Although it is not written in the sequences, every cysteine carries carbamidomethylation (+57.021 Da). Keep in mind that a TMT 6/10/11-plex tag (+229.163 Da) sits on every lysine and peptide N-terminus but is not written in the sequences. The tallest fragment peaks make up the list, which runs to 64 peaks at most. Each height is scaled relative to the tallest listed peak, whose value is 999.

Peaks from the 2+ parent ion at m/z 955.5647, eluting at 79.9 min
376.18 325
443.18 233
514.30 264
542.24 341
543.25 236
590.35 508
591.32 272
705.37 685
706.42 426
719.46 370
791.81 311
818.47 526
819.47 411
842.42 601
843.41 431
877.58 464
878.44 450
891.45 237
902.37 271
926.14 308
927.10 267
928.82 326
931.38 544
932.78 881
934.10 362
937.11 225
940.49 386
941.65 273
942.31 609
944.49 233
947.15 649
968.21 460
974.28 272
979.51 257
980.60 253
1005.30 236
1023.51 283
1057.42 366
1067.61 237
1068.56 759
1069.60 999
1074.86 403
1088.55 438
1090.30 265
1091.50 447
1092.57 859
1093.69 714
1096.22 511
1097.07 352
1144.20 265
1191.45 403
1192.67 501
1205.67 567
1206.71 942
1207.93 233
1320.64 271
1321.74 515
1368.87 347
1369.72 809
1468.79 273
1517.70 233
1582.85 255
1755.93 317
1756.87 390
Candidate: VNVYHHLVETLK (0.99)
Calculated monoisotopic mass: 1909.1191 Da
Precursor error: -2.2 ppm
Matched intensity: 31%
Bonds covered: 9 of 11
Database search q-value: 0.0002
Source protein: Glutathione hydrolase 5 proenzyme (GGT5, P36269)
Protein's organism: Homo sapiens
Annotation: y1+ +K 376.18; y3+ +TL 590.35; y4+ +E 719.46; y5+ +V 818.47; y6+ +L 931.38; y7+ +H 1068.56; y8+ +H 1205.67; y9+ +Y 1368.87; b2+ +VN 443.18; b3+ +V 542.24; b4+ +Y 705.37; b5+ +H 842.42; b6+ +H 979.51; b7+ +L 1092.57; b9+ +VE 1320.64; b11-NH3+ 1517.70; a3+ 514.30; b7+ isotope 1093.69

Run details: Derived from Homo sapiens. Proteolytic enzyme: trypsin. Spectra were recorded on Orbitrap Fusion using CID fragmentation. The fragment scans are low resolution (about ±0.5 m/z).